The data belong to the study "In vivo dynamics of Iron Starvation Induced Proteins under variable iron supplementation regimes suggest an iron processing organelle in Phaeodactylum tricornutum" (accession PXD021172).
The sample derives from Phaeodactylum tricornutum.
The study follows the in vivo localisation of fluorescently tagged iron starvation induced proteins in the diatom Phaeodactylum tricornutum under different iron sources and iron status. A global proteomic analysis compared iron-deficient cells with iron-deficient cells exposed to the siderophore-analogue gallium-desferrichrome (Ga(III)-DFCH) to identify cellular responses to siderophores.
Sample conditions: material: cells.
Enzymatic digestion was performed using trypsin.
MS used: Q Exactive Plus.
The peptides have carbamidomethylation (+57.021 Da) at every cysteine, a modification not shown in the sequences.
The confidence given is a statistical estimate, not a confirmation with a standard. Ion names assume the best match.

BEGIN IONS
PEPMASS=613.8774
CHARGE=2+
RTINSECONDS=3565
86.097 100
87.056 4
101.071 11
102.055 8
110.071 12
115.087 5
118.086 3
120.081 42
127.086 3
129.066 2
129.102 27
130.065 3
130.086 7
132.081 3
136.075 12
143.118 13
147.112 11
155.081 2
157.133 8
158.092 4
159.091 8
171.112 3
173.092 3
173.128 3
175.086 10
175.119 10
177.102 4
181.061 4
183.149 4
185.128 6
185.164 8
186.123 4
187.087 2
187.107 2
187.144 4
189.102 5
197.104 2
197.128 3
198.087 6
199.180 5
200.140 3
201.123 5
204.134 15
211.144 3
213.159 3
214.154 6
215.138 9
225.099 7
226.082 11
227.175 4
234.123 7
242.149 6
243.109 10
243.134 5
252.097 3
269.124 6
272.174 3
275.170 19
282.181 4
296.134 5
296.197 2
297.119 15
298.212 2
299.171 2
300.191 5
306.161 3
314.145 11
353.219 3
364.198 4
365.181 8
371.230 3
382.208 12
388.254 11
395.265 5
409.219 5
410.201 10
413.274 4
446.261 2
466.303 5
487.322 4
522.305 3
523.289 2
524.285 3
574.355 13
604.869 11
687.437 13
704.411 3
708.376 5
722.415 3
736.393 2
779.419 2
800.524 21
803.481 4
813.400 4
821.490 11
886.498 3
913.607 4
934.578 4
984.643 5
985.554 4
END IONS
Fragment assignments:
m/z 86.097: Imm-L/I
m/z 87.056: Imm-N
m/z 101.071: a1
m/z 129.066: int AG
m/z 129.102: y1-H2O
m/z 130.086: y1-NH3
m/z 147.112: y1
m/z 157.133: int AI-CO
m/z 173.128: int LS-CO
m/z 185.128: int AI
m/z 185.164: int VI-CO
m/z 186.123: y2-H2O
m/z 187.107: y2-NH3
m/z 199.180: int IL-CO
m/z 201.123: int LS
m/z 204.134: y2
m/z 213.159: int VI
m/z 225.099: b2-H2O
m/z 226.082: b2-NH3
m/z 227.175: int IL
m/z 242.149: int IAG
m/z 243.109: b2
m/z 275.170: y3
m/z 282.181: int LSV-H2O
m/z 296.134: b3-H2O
m/z 297.119: b3-NH3
m/z 298.212: int AIL
m/z 299.171: int NAI
m/z 300.191: int LSV
m/z 314.145: b3
m/z 371.230: y4-NH3
m/z 388.254: y4
m/z 409.219: b4-H2O
m/z 410.201: b4-NH3
m/z 413.274: int LLSV
m/z 487.322: y5
m/z 522.305: b5-H2O
m/z 523.289: b5-NH3
m/z 574.355: y6
m/z 604.869: precursor-H2O(2+)
m/z 687.437: y7
m/z 722.415: b7-H2O
m/z 800.524: y8
m/z 821.490: b8-H2O
m/z 913.607: y9
m/z 934.578: b9-H2O
m/z 984.643: y10
Match: QNAILLSVIAGK
P(correct): 99%
Molecular formula: C55H99N15O16
Calculated monoisotopic mass: 1225.7394 Da
Cleavages seen: 10 of 11
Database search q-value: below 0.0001
Precursor neutral mass: 1225.740 Da